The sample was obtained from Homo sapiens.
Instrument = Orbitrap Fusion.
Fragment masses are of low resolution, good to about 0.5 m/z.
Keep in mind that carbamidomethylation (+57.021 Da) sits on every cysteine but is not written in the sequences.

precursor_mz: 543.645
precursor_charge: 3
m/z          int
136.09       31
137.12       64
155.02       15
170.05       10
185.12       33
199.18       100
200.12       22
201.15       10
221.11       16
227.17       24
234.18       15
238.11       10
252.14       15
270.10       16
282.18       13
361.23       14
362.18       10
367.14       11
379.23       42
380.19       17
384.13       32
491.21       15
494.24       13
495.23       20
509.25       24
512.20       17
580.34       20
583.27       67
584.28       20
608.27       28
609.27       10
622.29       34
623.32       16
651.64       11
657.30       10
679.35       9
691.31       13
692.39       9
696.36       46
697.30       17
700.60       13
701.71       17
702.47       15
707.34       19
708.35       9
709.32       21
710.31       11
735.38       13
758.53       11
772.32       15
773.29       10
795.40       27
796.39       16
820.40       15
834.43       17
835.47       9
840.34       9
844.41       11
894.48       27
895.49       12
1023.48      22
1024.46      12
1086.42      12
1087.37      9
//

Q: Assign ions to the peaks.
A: 155.02 y1, 270.10 y2, 384.13 y3, 512.20 y4, 583.27 y5, 696.36 y6, 795.40 y7, 894.48 y8, 1023.48 y9, 580.34 y10^2, 758.53 y14^2, 227.17 b2, 735.38 b7, 834.43 b8, 137.12 y1-H2O, 252.14 y2-H2O, 367.14 y3-NH3, 494.24 y4-H2O, 495.23 y4-NH3, 679.35 y6-NH3, 199.18 a2, 584.28 y5 iso1, 697.30 y6 iso1, 796.39 y7 iso1, 835.47 b8 iso1, 895.49 y8 iso1, 1024.46 y9 iso1

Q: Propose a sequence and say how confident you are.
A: IIAGDK[Label:13C(6)15N(2)]EVVIAQNDK[Label:13C(6)15N(2)]
Probability correct: 0.99
Runners-up: -

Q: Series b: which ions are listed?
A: b2, b7 and b8.

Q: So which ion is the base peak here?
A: m/z 199.18 is due to a2, that is, the first 2 residues (II), charge 1+, minus CO.